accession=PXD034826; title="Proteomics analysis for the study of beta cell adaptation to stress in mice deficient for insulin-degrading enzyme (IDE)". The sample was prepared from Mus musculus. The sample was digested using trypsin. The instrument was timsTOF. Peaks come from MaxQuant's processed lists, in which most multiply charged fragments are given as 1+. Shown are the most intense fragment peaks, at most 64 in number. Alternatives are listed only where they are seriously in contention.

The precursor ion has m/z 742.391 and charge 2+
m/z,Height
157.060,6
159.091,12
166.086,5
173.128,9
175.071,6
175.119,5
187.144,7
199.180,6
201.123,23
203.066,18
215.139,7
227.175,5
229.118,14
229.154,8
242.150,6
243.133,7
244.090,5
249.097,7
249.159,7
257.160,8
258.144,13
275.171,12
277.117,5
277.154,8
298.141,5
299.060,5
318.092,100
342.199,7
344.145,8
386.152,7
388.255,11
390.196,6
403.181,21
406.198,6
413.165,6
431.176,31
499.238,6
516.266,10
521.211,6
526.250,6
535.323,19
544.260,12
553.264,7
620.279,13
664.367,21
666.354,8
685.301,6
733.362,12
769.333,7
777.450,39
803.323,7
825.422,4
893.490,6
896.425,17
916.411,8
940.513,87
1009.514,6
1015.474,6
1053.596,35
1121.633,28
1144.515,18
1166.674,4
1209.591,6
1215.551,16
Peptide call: SDDLLYLEFLQK (0.99)
Molecular formula: C69H106N14O22 | Protein's organism: Mus musculus | Termini: one end was not made by the enzyme | Order not shown by the fragments: S1-D2, Q11-K12
Fragment assignments:
mz,ion
318.092,b3
940.513,y7
777.450,y6
1053.596,y8
431.176,b4
201.123,internal DL-28
664.367,y5
403.181,a4
535.323,y4
203.066,b2
229.118,internal DL
258.144,y2-17
275.171,y2
544.260,b5
388.255,y3
516.266,a5
277.154,internal LY
257.160,y2-18
344.145,internal DDL
553.264,internal YLEF
342.199,internal DLL
215.139,internal LE-28
243.133,internal LE
249.159,internal LY-28
242.150,internal LQ
199.180,internal LL-28
1209.591,b10
413.165,b4-18
526.250,b5-18
175.071,a2
406.198,internal YLE
277.117,internal EF
227.175,internal LL
1166.674,y9